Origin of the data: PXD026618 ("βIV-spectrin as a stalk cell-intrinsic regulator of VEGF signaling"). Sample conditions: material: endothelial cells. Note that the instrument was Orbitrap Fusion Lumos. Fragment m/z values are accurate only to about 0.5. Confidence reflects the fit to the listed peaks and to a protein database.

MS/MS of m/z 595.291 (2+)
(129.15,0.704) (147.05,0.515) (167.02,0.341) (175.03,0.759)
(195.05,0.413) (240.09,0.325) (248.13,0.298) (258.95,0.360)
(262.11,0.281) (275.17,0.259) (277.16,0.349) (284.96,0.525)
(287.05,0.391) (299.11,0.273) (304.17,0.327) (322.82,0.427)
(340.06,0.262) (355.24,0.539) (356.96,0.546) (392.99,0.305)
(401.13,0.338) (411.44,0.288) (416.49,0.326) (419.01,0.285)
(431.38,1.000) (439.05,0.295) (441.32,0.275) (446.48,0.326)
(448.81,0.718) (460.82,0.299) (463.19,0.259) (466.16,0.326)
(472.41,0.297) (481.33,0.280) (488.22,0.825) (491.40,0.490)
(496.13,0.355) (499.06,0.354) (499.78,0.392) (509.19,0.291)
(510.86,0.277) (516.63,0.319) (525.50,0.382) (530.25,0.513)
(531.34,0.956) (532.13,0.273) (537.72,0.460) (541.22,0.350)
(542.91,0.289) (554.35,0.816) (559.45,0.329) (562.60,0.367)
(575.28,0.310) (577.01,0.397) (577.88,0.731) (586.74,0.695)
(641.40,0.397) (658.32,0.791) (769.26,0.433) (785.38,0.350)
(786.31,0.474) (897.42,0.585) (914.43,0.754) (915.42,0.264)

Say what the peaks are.
175.03 [y1], 248.13 [a2], 530.25 [y4], 531.34 [y8++], 658.32 [y5], 786.31 [y6], 914.43 [y7], 915.42 [y7 isotope]

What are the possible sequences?
1) QM[Oxidation]QQQVQQR, high

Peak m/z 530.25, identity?
mz=530.25; ion=y4; description=the last 4 residues (VQQR), charge 1+

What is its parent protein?
Nuclear receptor coactivator 2 (Ncoa2, Q61026), residues 1251 to 1259.

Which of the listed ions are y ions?
y1, y4, y5, y6, y7 and y8.